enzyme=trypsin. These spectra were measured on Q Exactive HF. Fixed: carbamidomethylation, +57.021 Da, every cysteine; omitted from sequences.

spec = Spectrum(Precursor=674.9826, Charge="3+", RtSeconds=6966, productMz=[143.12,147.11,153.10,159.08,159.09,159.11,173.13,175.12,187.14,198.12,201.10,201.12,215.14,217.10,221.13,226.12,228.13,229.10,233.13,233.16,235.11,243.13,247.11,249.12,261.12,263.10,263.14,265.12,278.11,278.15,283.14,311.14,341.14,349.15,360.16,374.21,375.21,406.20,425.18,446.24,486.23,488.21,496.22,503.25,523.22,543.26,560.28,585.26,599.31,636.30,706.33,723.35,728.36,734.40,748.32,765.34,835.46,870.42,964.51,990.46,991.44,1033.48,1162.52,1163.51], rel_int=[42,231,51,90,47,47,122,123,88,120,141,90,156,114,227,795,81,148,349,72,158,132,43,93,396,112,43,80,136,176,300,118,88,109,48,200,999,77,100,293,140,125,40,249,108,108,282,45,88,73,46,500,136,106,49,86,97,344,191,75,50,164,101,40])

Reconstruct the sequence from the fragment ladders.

The uncharged mass of the precursor at m/z 674.9826 (3+) is 2021.926 Da.

We read the y series from the C-terminus, starting from water plus a proton (19.018):
y1 147.11: +128.09 = K
y2 278.15: +131.04 = M
y3 375.21: +97.06 = P
y4 446.24: +71.03 = A
y5 560.28: +114.04 = N
y6 723.35: +163.07 = Y
y7 870.42: +147.07 = F
y8 1033.48: +163.06 = Y
y9 1162.52: +129.04 = E
MH+ exceeds the last y ion by 860.41, corresponding to an unresolved gap

Stepping through the b ions from the N-terminus, beginning from a proton (1.007):
b2 263.10: +262.09 = a mass that would fit D + F, or M + M
b3 360.16: +97.06 = P
b4 488.21: +128.05 = Q
b5 585.26: +97.05 = P
b6 748.32: +163.06 = Y
b8 990.46: +242.14 = a mass that would fit E + L/I, or K + N

Joining the ladders at b 748.32 and y 1162.52: 113.10 = L/I

Result: (262.09 Da)PQPYLEYFYNAPMK, incomplete where a mass is shown. L is written for L/I.

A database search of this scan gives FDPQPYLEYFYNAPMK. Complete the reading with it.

The gap of 262.09 is FD, calculated 262.095.
Peptide mass: 2021.923 Da (calculated).

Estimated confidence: high, 99%
Peaks accounted for:
ion	m/z
y(1)	147.11
y(2)	278.15
y(3)	375.21
y(4)	446.24
y(5)	560.28
y(6)	723.35
y(7)	870.42
y(8)	1033.48
y(9)	1162.52
b(2)	263.10
b(3)	360.16
b(4)	488.21
b(5)	585.26
b(6)	748.32
b(8)	990.46
y(2)-NH3	261.12
y(5)-NH3	543.26
y(6)-NH3	706.33
a(2)	235.11
int PQ-CO	198.12
int PM-CO	201.10
int LE-CO	215.14
int PQ	226.12
int PM	229.10
int LE	243.13
int YN	278.11
int YF-CO	283.14
int YF	311.14
int DPQ	341.14
int YNA	349.15
int PYL	374.21
int YLE	406.20
int FYN	425.18
int PQPY	486.23
int FYNA	496.22
int PYLE	503.25
int PQPYLE	728.36